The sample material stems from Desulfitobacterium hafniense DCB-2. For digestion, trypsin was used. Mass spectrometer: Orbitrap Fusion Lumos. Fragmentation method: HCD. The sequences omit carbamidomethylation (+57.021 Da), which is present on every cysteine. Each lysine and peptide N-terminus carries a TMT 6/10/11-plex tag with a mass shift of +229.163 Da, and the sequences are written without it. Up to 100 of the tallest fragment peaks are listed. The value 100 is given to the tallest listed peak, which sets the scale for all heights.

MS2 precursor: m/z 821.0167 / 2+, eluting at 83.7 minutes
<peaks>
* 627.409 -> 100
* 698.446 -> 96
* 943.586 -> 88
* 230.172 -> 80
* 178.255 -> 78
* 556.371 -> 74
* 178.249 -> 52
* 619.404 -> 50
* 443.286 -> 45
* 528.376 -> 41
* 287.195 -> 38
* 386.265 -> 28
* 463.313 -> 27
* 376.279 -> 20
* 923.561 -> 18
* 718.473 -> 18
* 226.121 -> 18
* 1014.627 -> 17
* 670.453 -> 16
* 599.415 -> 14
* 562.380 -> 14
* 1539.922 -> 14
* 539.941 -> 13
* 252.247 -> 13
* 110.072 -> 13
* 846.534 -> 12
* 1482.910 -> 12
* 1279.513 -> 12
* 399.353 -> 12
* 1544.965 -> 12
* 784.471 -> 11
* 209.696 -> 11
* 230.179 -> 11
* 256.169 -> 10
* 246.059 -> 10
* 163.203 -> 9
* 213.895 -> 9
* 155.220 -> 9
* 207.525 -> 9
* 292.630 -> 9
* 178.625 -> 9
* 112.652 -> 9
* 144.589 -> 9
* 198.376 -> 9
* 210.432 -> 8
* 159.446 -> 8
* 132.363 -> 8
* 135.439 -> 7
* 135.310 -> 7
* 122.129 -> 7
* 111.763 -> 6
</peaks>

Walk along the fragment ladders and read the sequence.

Charge 2+ and m/z 821.0167 put the neutral mass of the precursor at 1640.019 Da.

Start at 19.018 (water plus a proton) and follow the y series from the C-terminus:
y1 376.279: +357.261 = K(+229.16)
y2 463.313: +87.034 = S
y3 562.380: +99.067 = V
y4 619.404: +57.024 = G
y5 718.473: +99.069 = V
y6 846.534: +128.061 = Q
y7 943.586: +97.052 = P
y8 1014.627: +71.041 = A
Spacing between the final y ion and MH+: 626.40 = a gap, not read here

b ions: N-terminus first, starting mass one proton (1.007):
b1 287.195: +286.188 = G with the terminal +229.16
b2 386.265: +99.070 = V
b3 443.286: +57.021 = G
b4 556.371: +113.085 = L/I
b5 627.409: +71.038 = A
b6 698.446: +71.037 = A
b8 923.561: +225.115 = a gap that fits P + Q (order open)

The peptide in the match is GVGLAAPQVGVSK, at 1640.003 Da by calculation. Note that the steps do not separate L from I.

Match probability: 99%
What each peak is:
- 226.12: internal PQ
- 230.17: cleaved tag
- 256.17: internal LAA
- 287.20: b1+
- 376.28: y1+
- 386.27: b2+
- 443.29: b3+
- 463.31: y2+
- 528.38: a4+
- 556.37: b4+
- 562.38: y3+
- 599.42: a5+
- 619.40: y4+
- 627.41: b5+
- 670.45: a6+
- 698.45: b6+
- 718.47: y5+
- 846.53: y6+
- 923.56: b8+
- 943.59: y7+
- 1014.63: y8+